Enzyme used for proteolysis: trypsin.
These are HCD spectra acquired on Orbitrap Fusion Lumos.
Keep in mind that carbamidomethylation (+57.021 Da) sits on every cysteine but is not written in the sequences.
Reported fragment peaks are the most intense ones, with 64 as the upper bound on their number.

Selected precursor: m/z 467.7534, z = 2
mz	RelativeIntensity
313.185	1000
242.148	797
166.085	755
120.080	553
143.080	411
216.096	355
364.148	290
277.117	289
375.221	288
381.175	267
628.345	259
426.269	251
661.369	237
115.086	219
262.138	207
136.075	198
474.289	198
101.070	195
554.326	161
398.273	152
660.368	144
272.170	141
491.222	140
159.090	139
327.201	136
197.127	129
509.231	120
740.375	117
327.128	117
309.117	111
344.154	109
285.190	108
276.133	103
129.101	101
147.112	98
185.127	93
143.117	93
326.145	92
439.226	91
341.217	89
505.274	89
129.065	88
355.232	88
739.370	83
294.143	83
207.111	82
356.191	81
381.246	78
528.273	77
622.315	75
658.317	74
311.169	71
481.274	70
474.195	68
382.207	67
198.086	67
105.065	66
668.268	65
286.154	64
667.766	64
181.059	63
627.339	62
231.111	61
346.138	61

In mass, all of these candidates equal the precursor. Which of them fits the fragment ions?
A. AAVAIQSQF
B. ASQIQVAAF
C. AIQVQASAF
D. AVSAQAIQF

A fits best. Matched ions (b and y): 10 for A, 3 for B, 4 for C and 3 for D.

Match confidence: confident, 99%
Fragment ions:
imm. Q: 101.07
a2: 115.09
imm. F: 120.08
b2: 143.08
y1: 166.09
internal AI: 185.13
internal QS-H2O: 198.09
internal QS: 216.10
b3: 242.15
y2-H2O: 276.13
y2-NH3: 277.12
a4: 285.19
y2: 294.14
b4: 313.19
internal QSQ-H2O: 326.15
internal QSQ: 344.15
internal AVAI: 355.23
y3-NH3: 364.15
y3: 381.18
a5: 398.27
b5: 426.27
y4-H2O: 491.22
y4: 509.23
b6: 554.33
y5: 622.32